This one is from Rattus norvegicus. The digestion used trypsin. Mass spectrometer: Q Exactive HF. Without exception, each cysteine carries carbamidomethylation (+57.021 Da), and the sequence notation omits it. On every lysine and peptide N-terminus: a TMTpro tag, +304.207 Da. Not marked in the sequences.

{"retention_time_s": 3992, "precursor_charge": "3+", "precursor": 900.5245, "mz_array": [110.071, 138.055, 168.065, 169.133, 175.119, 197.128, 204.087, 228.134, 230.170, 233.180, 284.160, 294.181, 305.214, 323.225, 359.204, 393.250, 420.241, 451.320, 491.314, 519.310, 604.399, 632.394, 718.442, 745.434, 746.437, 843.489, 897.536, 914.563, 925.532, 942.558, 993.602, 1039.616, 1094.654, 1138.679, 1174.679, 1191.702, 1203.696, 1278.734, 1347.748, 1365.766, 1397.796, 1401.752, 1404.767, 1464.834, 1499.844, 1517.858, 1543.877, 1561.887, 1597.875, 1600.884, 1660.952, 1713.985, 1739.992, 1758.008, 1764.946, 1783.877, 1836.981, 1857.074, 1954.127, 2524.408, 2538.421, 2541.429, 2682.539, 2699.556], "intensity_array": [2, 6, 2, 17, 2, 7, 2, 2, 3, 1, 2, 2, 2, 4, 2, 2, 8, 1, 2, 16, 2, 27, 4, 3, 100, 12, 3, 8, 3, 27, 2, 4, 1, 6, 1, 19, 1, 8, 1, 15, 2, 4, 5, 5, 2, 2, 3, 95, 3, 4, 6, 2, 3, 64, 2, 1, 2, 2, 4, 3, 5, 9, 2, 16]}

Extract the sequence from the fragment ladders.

Converting the precursor at m/z 900.5245 (3+) to neutral mass gives 2698.552 Da.

y series from the C-terminal end, starting value H2O + H+ (19.018):
y1 175.119: +156.101 = R
y3 359.204: +184.085 = a gap that fits P + S (order open)
y ion 993.602: +634.398 = an unread stretch
y ion 1094.654: +101.052 = T
y ion 1191.702: +97.048 = P
y ion 1278.734: +87.032 = S
y ion 1365.766: +87.032 = S
y ion 1464.834: +99.068 = V
y ion 1561.887: +97.053 = P
y ion 1660.952: +99.065 = V
y ion 1758.008: +97.056 = P
y ion 1857.074: +99.066 = V
y ion 1954.127: +97.053 = P
Last y -> MH+ (whole peptide): 745.43 = an unread stretch

Stepping through the b ions from the N-terminus, beginning from a proton (1.007):
b1 420.241: +419.234 = D with the terminal +304.21
b2 519.310: +99.069 = V
b3 632.394: +113.084 = L/I
b4 746.437: +114.043 = N
b5 843.489: +97.052 = P
b6 942.558: +99.069 = V
b7 1039.616: +97.058 = P
b8 1138.679: +99.063 = V

That gives DVLNPVPVPVSSPT<634.398><184.085>R; these steps do not settle the rest. Mass does not tell L from I, so L stands for either.

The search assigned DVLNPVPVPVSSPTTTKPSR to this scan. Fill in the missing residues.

The gap of 634.398 is TTK(tmtpro), calculated 634.397.
The gap of 184.085 is PS, calculated 184.085.
Its calculated mass is 2698.551 Da, and the precursor gives 2698.552.

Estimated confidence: 0.99
Peaks accounted for: 169.133 int. PV-CO, 175.119 y1, 197.128 int. PV, 228.134 int. LN, 284.160 int. PVS, 294.181 int. PVP, 305.214 intact tag, 359.204 y3, 393.250 int. PVPV, 420.241 b1, 491.314 a2, 519.310 b2, 604.399 a3, 632.394 b3, 718.442 a4, 746.437 b4, 843.489 b5, 914.563 a6, 925.532 b6-NH3, 942.558 b6, 993.602 y6, 1039.616 b7, 1094.654 y7, 1138.679 b8, 1174.679 y8-NH3, 1191.702 y8, 1278.734 y9, 1347.748 y10-H2O, 1365.766 y10, 1464.834 y11, 1543.877 y12-H2O, 1561.887 y12, 1660.952 y13, 1739.992 y14-H2O, 1758.008 y14, 1857.074 y15, 1954.127 y16, 2699.556 precursor